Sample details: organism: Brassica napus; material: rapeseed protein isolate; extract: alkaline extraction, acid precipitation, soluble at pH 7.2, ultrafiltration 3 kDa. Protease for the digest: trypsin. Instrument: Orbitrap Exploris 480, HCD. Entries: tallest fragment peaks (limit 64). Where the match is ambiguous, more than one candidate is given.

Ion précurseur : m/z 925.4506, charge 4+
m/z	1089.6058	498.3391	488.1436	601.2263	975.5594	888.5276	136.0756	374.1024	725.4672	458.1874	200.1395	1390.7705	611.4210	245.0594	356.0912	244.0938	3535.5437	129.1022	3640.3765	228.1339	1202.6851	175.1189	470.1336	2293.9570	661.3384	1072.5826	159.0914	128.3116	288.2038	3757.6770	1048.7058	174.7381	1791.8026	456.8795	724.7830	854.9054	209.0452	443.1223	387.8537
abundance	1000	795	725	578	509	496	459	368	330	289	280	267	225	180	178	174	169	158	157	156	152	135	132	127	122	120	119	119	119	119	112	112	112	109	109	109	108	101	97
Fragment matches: immonium Y at 136.0756, y1 at 175.1189, int NL-CO at 200.1395, int NL at 228.1339, int EN at 244.0938, b2 at 245.0594, y2 at 288.2038, b3-H2O at 356.0912, b3 at 374.1024, int NLDD at 458.1874, b4-H2O at 470.1336, b4 at 488.1436, y4 at 498.3391, b5 at 601.2263, y5 at 611.4210, y6 at 725.4672, y7 at 888.5276, y8 at 975.5594, y9-NH3 at 1072.5826, y9 at 1089.6058, y10 at 1202.6851, y12 at 1390.7705
Plausible peptides: {"C[+39.9949]TENLDDPSSADVYKPSLGYISTLNSYNLPILR": "40%"}
Precursor neutral mass: 3697.773 Da